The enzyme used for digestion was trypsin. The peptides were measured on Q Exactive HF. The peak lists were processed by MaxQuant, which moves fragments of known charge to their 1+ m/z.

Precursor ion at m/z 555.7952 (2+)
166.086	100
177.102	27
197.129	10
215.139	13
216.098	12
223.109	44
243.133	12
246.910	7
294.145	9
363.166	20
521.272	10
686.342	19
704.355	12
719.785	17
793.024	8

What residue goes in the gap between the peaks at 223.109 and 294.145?
Gap: 71.036 | Match: alanine (A) | Residue mass: 71.037

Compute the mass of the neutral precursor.
In daltons, 1109.576, from (m/z − 1.00728) × 2.

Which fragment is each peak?
y1 = 166.086; y2 = 223.109; y3 = 294.145; b2 = 243.133; b6 = 704.355; b6-H2O = 686.342; a2 = 215.139; internal TN = 216.098; internal TNF = 363.166

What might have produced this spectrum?
EIVTNFLAGF
Assignment confidence: confident, 99%